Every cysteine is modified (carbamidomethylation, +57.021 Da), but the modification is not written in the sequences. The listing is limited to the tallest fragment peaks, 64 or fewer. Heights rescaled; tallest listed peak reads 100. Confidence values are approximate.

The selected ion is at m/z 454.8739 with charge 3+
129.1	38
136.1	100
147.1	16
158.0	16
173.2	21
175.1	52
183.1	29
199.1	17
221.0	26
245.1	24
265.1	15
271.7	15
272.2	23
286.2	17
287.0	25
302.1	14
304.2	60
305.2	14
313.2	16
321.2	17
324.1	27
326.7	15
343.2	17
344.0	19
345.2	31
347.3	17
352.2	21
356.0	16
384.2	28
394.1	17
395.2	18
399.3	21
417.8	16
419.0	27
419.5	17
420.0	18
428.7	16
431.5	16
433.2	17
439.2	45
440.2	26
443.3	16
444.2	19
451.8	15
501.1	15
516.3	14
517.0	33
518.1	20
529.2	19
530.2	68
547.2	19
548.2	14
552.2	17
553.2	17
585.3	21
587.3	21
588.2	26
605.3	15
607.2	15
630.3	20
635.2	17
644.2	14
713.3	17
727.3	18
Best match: WHDLTYQDER (firm)
Mods: none
Elemental formula: C60H83N17O20
Precursor mass error: -0.1 ppm
Backbone bonds with an ion: 6 of 9
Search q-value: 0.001
Residues the ladder does not order: W1-H2, T5-Y6, Q7-D8
Annotated peaks: 136.1 Imm-Y, 158.0 y1-NH3, 175.1 y1, 286.2 y2-H2O, 304.2 y2, 324.1 b2, 439.2 b3, 529.2 y4-H2O, 530.2 b8++, 547.2 y4, 552.2 b4

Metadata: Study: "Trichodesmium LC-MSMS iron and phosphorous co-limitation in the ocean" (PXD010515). The sample was taken from Trichodesmium erythraeum IMS101. For digestion, trypsin was used. The instrument in this experiment was Orbitrap Fusion. MS2 resolution: low (0.5 m/z tolerance).